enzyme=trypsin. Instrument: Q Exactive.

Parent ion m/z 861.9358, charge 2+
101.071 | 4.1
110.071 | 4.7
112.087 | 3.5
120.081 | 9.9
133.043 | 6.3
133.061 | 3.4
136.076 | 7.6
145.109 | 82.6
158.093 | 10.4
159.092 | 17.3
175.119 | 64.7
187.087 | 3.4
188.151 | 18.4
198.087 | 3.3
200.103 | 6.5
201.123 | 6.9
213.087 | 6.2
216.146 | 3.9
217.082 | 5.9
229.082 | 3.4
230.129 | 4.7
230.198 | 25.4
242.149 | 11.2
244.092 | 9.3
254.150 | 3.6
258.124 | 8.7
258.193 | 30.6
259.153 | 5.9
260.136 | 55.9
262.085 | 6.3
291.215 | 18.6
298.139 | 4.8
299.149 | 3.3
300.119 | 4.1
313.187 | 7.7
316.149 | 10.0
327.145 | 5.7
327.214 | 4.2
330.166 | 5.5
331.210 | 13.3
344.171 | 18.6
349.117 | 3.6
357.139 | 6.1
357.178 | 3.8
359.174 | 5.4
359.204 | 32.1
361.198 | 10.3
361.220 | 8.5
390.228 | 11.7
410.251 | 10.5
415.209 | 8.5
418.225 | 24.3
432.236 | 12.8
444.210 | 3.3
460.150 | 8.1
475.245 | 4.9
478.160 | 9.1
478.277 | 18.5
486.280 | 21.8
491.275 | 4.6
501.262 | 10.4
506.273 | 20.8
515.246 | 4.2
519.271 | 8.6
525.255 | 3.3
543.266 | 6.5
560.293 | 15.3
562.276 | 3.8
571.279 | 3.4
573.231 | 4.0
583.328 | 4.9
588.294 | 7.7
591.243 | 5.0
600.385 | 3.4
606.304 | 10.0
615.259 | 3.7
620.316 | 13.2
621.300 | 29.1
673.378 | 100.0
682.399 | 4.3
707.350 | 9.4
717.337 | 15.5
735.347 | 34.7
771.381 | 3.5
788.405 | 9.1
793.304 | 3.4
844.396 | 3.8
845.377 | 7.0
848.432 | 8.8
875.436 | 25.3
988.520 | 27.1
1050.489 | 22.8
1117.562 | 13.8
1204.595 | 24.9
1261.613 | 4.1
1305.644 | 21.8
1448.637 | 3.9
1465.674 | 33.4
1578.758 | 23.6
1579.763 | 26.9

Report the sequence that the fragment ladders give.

The neutral mass is 1721.857 Da for the 2+ precursor at m/z 861.9358.

y series, C-terminal residue first, counted from water plus a proton (19.018):
y1 175.119: +156.101 = R
y2 361.198: +186.079 = W
y3 432.236: +71.038 = A
y4 560.293: +128.057 = Q
y5 673.378: +113.085 = L/I
y6 788.405: +115.027 = D
y7 875.436: +87.031 = S
y8 988.520: +113.084 = L/I
y9 1117.562: +129.042 = E
y10 1204.595: +87.033 = S
y11 1305.644: +101.049 = T
y12 1465.674: +160.030 = C(+57.02)
Interval from the last y ion to the full peptide (MH+): 257.19 = L/I with the terminal +144.10

b series, N-terminal residue first, counted from a proton (1.007):
b1 258.193: +257.186 = L/I with the terminal +144.10
b2 418.225: +160.032 = C(+57.02)
b3 519.271: +101.046 = T
b4 606.304: +87.033 = S
b5 735.347: +129.043 = E
b6 848.432: +113.085 = L/I
b8 1050.489: +202.057 = perhaps D + S (order unknown)

Result: (itraq4)-IC(cam)TSEISDIQAWR, 1721.853 Da (calculated). The steps do not tell L from I, so the letters chosen there are not shown by the ladders.

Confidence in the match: 0.99
Peak annotations:
y5 673.378
cleaved tag 145.109
y1 175.119
b5 735.347
y12 1465.674
b1 258.193
y8 988.520
a1 230.198
y7 875.436
y10 1204.595
b2 418.225
b8 1050.489
y11 1305.644
y2-NH3 344.171
immonium W 159.092
b5-H2O 717.337
y4 560.293
y9 1117.562
y3 432.236
a2 390.228
internal IQ 242.149
b3-H2O 501.262
y1-NH3 158.093
y2 361.198
b4 606.304
internal ISD 316.149
a5 707.350
y6 788.405
internal C(cam)TSE 478.160
b6 848.432
internal AW 258.124
b3 519.271
y3-NH3 415.209
internal IQA 313.187
b4-H2O 588.294
internal IS 201.123
internal QA 200.103
y4-NH3 543.266
immonium C(cam) 133.043
internal C(cam)T 262.085
internal SE 217.082
internal SEI 330.166
internal ISD-H2O 298.139
internal AW-CO 230.129
a3 491.275
immonium Q 101.071
y12-NH3 1448.637
internal DIQ 357.178
internal C(cam)TS 349.117
immonium R-NH3 112.087
y6-NH3 771.381
internal SDIQ 444.210